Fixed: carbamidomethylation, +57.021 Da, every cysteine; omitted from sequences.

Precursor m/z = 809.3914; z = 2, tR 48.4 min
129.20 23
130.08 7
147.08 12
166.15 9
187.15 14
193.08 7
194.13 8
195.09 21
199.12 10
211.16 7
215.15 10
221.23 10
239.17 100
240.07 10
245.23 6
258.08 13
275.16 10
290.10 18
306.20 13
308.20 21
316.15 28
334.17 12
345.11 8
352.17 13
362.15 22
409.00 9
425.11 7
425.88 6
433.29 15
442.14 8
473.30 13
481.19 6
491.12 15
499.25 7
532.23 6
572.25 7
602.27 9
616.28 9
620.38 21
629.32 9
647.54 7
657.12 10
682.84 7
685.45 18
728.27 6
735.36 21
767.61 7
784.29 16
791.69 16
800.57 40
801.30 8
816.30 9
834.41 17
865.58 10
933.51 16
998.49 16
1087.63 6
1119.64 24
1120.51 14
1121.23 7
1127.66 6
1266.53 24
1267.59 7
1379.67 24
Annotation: 129.20 (y1-H2O), 147.08 (y1), 211.16 (a2), 221.23 (b2-H2O), 239.17 (b2), 258.08 (y2-NH3), 275.16 (y2), 334.17 (b3-H2O), 345.11 (y3-NH3), 352.17 (b3), 362.15 (y3), 473.30 (y4-H2O), 481.19 (b4-H2O), 491.12 (y4), 499.25 (b4), 602.27 (y5-H2O), 620.38 (y5), 685.45 (b6), 735.36 (y6), 784.29 (b7), 800.57 (p-H2O^2+), 816.30 (y7-H2O), 834.41 (y7), 865.58 (b8-H2O), 933.51 (y8), 998.49 (b9), 1119.64 (y10), 1120.51 (y10 isotope), 1127.66 (b10), 1266.53 (y11), 1267.59 (y11 isotope), 1379.67 (y12)
Leading candidate: HTIFGEVVDEESQK
Conf.: 99%
Molecular formula: C70H108N18O26
Calculated mass: 1616.7682 Da
Explained intensity: 63%
Bond coverage: 11 of 13
Source protein: Peptidyl-prolyl cis-trans isomerase (MSMEG_0024, A0QNF6)
Residues: 134-147
Protein's organism: Mycolicibacterium smegmatis
Measured neutral mass: 1616.768 Da
Stretches of unproven order: H1-T2, G5-E6

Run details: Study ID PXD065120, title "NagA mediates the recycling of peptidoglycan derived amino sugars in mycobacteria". Organism(s): Mycolicibacterium smegmatis. Sample conditions: material: whole cells; medium: Middlebrook 7H9; time: mid-exponential phase (OD600 0.8); genotype: nagA deletion mutant. The protease here was trypsin. MS used: Orbitrap Fusion. Fragment tolerance: 0.5 m/z.